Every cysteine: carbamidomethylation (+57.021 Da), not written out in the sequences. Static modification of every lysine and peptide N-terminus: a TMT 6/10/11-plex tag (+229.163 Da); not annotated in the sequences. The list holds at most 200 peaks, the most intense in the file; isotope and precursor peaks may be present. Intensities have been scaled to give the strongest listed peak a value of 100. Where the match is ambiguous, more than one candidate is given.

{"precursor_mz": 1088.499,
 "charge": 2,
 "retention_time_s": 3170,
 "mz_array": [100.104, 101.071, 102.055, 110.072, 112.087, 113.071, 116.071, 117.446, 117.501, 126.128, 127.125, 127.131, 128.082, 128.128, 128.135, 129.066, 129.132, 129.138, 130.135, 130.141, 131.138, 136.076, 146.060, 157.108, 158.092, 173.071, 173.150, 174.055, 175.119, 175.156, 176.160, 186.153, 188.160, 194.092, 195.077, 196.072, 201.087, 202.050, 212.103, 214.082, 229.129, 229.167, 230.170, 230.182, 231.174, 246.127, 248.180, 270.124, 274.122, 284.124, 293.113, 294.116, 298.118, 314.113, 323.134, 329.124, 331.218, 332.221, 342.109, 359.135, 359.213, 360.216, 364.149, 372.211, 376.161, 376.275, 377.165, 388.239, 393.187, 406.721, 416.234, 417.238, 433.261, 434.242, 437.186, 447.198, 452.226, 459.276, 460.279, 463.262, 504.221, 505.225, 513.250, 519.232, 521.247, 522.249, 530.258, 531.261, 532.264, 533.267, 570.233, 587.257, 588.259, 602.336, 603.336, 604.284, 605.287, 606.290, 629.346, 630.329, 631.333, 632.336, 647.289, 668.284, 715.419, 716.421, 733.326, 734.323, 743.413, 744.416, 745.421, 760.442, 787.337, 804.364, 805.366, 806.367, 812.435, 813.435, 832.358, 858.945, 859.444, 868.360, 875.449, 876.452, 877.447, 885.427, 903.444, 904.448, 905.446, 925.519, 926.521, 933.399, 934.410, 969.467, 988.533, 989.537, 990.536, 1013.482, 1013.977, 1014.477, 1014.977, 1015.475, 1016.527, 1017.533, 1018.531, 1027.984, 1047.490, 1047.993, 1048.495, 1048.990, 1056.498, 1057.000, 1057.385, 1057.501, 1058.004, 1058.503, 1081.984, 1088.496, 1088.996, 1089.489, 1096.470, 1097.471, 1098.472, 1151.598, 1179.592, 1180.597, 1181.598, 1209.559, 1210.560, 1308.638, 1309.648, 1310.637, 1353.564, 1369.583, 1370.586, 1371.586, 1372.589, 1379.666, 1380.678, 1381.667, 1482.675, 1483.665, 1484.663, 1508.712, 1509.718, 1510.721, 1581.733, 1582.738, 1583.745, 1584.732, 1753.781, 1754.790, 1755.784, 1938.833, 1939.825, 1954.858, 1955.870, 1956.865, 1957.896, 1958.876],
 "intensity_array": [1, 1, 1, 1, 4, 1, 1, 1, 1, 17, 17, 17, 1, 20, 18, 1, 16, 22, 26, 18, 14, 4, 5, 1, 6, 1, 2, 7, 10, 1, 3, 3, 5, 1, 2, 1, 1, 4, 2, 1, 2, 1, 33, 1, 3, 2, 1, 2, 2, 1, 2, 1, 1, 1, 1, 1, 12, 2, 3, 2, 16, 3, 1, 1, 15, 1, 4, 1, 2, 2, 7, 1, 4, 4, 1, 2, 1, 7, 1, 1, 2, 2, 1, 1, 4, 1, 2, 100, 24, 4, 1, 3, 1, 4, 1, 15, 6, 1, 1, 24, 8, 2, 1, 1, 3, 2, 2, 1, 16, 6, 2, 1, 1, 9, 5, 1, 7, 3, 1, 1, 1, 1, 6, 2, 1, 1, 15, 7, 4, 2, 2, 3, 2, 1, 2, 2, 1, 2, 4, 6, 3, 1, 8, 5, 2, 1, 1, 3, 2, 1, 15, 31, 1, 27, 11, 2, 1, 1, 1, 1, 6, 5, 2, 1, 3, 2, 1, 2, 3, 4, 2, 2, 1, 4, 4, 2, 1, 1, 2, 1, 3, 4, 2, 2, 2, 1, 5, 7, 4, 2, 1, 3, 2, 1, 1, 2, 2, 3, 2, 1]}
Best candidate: EGDVLCIYEAEM[+15.9949]QW[+31.9898]R, 0.90
Modified residues: oxidation on M12 and dioxidation on W14
Chemical formula: C90[13C]4H143N22[15N]O32S2
Theoretical neutral mass: 2174.9815 Da
Backbone bonds with an ion: 14 of 14
From protein: NADH dehydrogenase [ubiquinone] 1 beta subcomplex subunit 10 (Ndufb10, Q9DCS9)
Protein positions: 79-93
Observed mass: 2174.983 Da
Residues the ladder does not order: none
Fragment matches: b3+ at 531.26 | whole tag at 230.17 | p-CH4SO++ isotope at 1057.00 | p-CH4SO++ 2nd isotope at 1057.50 | reporter ion at 130.14 | b4+ at 630.33 | b3+ isotope at 532.26 | reporter ion at 129.14 | reporter ion at 128.13 | reporter ion at 128.14 | reporter ion at 130.14 | reporter ion at 126.13 | reporter ion at 127.13 | reporter ion at 127.13 | reporter ion at 129.13 | b1+ at 359.21 | b5+ at 743.41 | b6+ at 903.44 | y2-NH3+ at 376.16 | y4-CH4SO+ at 604.28 | p-CH4SO++ at 1056.50 | reporter ion at 131.14 | a1+ at 331.22 | p-CH4SO++ 3rd isotope at 1058.00 | y1+ at 175.12 | y6-CH4SO+ at 804.36 | b4+ isotope at 631.33 | b7+ at 1016.53 | b2+ at 416.23 | b6+ isotope at 904.45 | y12-CH4SO+ isotope at 1582.74 | y8-CH4SO+ at 1096.47 | b5+ isotope at 744.42 | y4-CH4SO+ isotope at 605.29 | a6+ at 875.45 | y1-NH3+ at 158.09 | y6-CH4SO+ isotope at 805.37 | y12-CH4SO+ at 1581.73 | y8-CH4SO+ isotope at 1097.47 | b7+ isotope at 1017.53 | Y immonium at 136.08 | a4+ at 602.34 | b9+ at 1308.64 | y10-CH4SO+ isotope at 1370.59 | y10-CH4SO+ at 1369.58 | b3+ 2nd isotope at 533.27 | b6+ 2nd isotope at 905.45 | y3+ at 521.25 | R-NH3 immonium at 112.09 | y2-NH3+ isotope at 377.17 | y12-CH4SO+ 2nd isotope at 1583.75 | a5+ at 715.42 | b8+ at 1179.59 | whole tag isotope at 231.17 | y9-CH4SO+ isotope at 1210.56 | y11-CH4SO+ at 1482.68 | y7-CH4SO+ at 933.40 | b1+ isotope at 360.22 | y9-CH4SO+ at 1209.56 | b11+ isotope at 1509.72 | int. YE at 293.11 | b8+ isotope at 1180.60 | b10+ isotope at 1380.68 | y3-NH3+ at 504.22 | b9+ isotope at 1309.65 | int. LC-CO at 246.13 | y10-CH4SO+ 2nd isotope at 1371.59 | a7+ at 988.53 | b4+ 2nd isotope at 632.34 | y8-CH4SO+ 2nd isotope at 1098.47 | y2+ at 393.19 | a5+ isotope at 716.42 | b7+ 2nd isotope at 1018.53 | y5-CH4SO+ at 733.33 | a6+ isotope at 876.45 | a7+ isotope at 989.54 | y7-CH4SO+ isotope at 934.41 | b5+ 2nd isotope at 745.42 | int. LC at 274.12 | b11+ at 1508.71 | a1+ isotope at 332.22 | int. EA at 201.09 | y6-CH4SO+ 2nd isotope at 806.37 | y1-H2O+ at 157.11 | b2+ isotope at 417.24 | a2+ at 388.24 | int. YEA at 364.15 | b10+ at 1379.67 | y10-CH4SO+ 3rd isotope at 1372.59 | y14-CH4SO+ at 1753.78 | y4-CH4SO+ 2nd isotope at 606.29 | b3-H2O+ at 513.25 | a4+ isotope at 603.34 | y3+ isotope at 522.25 | b8+ 2nd isotope at 1181.60 | p++ at 1088.50 | a7+ 2nd isotope at 990.54 | y5-CH4SO+ isotope at 734.32 | E immonium at 102.06 | a8+ at 1151.60 | y4+ at 668.28 | b11+ 2nd isotope at 1510.72 | p++ 2nd isotope at 1089.49 | y6+ at 868.36 | Q immonium at 101.07 | b6-H2O+ at 885.43 | int. YE isotope at 294.12 | int. CIY at 437.19 | p++ isotope at 1089.00

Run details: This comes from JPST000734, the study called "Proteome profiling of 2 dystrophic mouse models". Sample source (organism): Mus musculus. Conditions of this sample: strain: C57BL/6 background; material: tibialis anterior muscle; health: mixed: healthy and Duchenne muscular dystrophy models; time: 80 weeks of age; multiplexed genotypes: wild type, mdx, mdx52 (3 mice each); fraction: IEF fraction 14. The protein sample was treated with trypsin for digestion. The mass spectrometer used was Q Exactive, with HCD as the fragmentation method.